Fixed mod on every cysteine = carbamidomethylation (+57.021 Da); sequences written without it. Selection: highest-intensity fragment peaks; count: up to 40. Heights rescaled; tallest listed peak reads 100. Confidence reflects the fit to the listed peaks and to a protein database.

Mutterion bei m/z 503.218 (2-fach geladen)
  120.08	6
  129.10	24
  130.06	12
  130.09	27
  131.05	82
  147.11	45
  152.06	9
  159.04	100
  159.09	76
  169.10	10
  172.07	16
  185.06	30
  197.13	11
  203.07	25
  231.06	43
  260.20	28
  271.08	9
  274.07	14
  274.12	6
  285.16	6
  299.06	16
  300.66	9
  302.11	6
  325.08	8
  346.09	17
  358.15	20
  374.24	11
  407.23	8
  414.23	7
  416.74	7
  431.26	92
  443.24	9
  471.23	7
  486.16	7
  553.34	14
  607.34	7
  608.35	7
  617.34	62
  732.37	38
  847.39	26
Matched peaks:
- 147.11: y1 +K
- 260.20: y2 +I
- 374.24: y3 +N
- 431.26: y4 +G
- 617.34: y5 +W
- 732.37: y6 +D
- 847.39: y7 +D
- 159.04: b1 +[Carbamyl]-D
- 274.07: b2 +D
- 129.10: y1-H2O
- 130.09: y1-NH3
- 414.23: y4-NH3
- 300.66: y5-NH3++
- 131.05: a1
- 172.07: int(GN)
- 203.07: int(DD-CO)
- 231.06: int(DD)
- 274.12: int(DW-CO)
- 285.16: int(GNI)
- 302.11: int(DW)
- 358.15: int(WGN)
- 471.23: int(WGNI)
- 159.09: immonium W
Candidate sequences:
* [Carbamyl]-DDDWGNIK (0.99)
Modifications: carbamylation on the N-terminus
Calculated monoisotopic mass: 1004.4199 Da
Bonds covered: 7 of 7
Protein match: Ubiquitin carboxyl-terminal hydrolase 14 (USP14, P54578)
Organism: Homo sapiens
Neutral mass: 1004.421 Da
Order not fixed by the main ion series: none

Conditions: Sample from Homo sapiens. Metastatic castration resistant prostate cancer tissues obtained at rapid autopsy were profiled by phosphoproteomics and integrated with mutational and transcriptomic data to infer activated kinases and signaling networks per patient. Patient pathway profiles were compared with prostate cancer cell lines such as 22Rv1. Conditions of this sample: method: Q Exactive. Protease for the digest: trypsin. Frag. method: HCD.